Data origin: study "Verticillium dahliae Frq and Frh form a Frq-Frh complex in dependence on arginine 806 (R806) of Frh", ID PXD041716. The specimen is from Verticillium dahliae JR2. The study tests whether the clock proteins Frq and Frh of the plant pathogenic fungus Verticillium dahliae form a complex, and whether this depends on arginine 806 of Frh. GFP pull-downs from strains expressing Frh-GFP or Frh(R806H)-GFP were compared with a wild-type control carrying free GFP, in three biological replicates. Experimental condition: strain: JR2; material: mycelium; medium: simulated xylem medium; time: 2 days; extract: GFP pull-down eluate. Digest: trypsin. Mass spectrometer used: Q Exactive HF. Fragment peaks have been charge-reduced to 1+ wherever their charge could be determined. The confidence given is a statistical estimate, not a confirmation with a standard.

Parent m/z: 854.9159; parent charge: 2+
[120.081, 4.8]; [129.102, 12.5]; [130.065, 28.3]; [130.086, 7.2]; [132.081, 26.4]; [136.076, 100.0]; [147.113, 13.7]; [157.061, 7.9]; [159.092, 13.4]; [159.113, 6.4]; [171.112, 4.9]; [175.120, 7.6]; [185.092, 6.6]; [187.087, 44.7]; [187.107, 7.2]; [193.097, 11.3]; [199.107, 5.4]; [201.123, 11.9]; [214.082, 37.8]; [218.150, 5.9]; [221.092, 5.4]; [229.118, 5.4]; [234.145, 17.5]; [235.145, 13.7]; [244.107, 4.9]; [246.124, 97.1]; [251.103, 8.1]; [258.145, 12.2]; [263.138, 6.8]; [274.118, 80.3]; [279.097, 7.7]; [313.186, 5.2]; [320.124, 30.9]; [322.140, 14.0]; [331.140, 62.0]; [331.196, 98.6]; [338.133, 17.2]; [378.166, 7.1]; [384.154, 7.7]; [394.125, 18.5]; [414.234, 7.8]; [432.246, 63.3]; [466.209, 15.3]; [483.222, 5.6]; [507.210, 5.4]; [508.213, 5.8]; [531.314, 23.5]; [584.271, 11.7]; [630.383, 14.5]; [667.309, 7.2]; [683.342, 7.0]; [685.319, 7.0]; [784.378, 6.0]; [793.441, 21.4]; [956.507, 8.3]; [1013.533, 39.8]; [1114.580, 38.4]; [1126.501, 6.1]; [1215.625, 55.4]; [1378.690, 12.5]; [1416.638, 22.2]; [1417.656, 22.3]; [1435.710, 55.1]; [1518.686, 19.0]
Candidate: SWGYTTGYYVVTPSK (confidence 0.99)
Chemical formula: C81H113N17O24; Theoretical neutral mass: 1707.8144 Da; Matched intensity: 69%; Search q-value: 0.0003; Protein: PH domain-containing protein (BJF96_g2798, A0A2J8E8X4); Precursor neutral mass: 1707.817 Da; Termini: one end was not made by the enzyme
Annotated peaks:
129.102  y1-H2O
130.086  y1-NH3
136.076  Imm-Y
147.113  y1
159.092  Imm-W
171.112  int. TP-CO
185.092  int. PS
193.097  int. GY-CO
199.107  int. TP
201.123  int. VT
221.092  int. GY
234.145  y2
235.145  int. YV-CO
244.107  int. WG
246.124  a2
263.138  int. YV
274.118  b2
313.186  y3-H2O
322.140  int. GYT
331.140  b3
331.196  y3
384.154  int. GYY
414.234  y4-H2O
432.246  y4
483.222  int. GYYV
531.314  y5
630.383  y6
793.441  y7
956.507  y8
1013.533  y9
1114.580  y10
1215.625  y11
1378.690  y12
1435.710  y13